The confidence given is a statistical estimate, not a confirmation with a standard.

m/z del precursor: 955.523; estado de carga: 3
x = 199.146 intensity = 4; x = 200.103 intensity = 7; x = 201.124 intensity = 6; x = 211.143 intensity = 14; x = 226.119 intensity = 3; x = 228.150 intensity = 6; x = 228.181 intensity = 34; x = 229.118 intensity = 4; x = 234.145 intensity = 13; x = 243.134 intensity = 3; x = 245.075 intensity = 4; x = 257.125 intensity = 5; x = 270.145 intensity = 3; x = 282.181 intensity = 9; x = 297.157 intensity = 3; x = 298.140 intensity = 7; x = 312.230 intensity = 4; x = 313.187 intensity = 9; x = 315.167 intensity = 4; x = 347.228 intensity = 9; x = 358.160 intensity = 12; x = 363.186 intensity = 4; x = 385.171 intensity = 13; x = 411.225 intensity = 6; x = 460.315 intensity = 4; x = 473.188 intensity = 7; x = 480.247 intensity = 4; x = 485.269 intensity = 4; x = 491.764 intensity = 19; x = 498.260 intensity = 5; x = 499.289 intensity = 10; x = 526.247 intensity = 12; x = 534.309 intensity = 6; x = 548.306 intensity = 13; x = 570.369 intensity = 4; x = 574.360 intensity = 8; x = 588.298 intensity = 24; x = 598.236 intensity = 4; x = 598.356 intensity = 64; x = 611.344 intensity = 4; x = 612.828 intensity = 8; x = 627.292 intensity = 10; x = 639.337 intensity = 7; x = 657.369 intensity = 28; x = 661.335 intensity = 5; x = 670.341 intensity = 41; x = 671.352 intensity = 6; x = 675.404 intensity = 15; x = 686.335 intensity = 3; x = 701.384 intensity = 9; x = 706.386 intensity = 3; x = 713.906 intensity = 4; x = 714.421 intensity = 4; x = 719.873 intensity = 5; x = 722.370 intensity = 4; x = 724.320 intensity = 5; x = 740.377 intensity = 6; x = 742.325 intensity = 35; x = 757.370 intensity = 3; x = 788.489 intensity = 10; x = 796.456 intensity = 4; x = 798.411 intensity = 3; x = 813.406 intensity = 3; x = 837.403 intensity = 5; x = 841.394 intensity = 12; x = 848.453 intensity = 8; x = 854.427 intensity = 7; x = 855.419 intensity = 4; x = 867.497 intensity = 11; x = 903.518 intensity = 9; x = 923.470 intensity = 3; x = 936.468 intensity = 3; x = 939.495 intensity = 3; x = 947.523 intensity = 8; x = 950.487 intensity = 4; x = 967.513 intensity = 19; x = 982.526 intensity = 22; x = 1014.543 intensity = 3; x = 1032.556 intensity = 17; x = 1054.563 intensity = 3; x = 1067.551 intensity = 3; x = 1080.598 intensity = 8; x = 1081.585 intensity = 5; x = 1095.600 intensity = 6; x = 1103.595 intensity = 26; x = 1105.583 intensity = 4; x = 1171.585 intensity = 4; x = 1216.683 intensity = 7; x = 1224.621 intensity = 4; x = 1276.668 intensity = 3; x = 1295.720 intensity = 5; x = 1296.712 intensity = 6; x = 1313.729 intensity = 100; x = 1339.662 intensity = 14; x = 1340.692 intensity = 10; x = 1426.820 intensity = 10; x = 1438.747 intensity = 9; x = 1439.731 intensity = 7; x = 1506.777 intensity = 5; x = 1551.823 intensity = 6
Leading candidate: LAQK(+58.01)VPTADLEDVLPLAEDITNILSK
Assignment confidence: more likely than not
Alternatives: none
Neutral mass: 2863.547 Da
Ions assigned: internal AQ (200.103), internal LS (201.124), internal LP (211.143), internal DL (229.118), y2 (234.145), internal LE (243.134), internal ED (245.075), internal PTA (270.145), internal PLA (282.181), b3 (313.187), internal QK(+58.01) (315.167), y3 (347.228), internal DLE (358.160), internal PTAD (385.171), internal PLAE (411.225), y4 (460.315), internal DLED (473.188), internal AQK(+58.01)V (485.269), b9(2+) (491.764), b4 (499.289), internal PLAED (526.247), b10(2+) (548.306), y5 (574.360), b5 (598.356), b11(2+) (612.828), internal PLAEDI (639.337), y12(2+) (657.369), b12-18(2+) (661.335), b12(2+) (670.341), y6 (675.404), y13(2+) (713.906), b13(2+) (719.873), y7 (788.489), b7 (796.456), b8 (867.497), y8 (903.518), b9 (982.526), y9-18 (1014.543), y9 (1032.556), b10 (1095.600), y10 (1103.595), y11 (1216.683), y23(2+) (1276.668), y12-18 (1295.720), y12-17 (1296.712), y12 (1313.729), b12 (1339.662), y13 (1426.820), b13 (1438.747), b14 (1551.823)

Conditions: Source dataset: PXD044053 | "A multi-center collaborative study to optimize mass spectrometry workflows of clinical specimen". The biological material was derived from Homo sapiens. The peptides come from proteins digested with trypsin. Ions fragmented via HCD.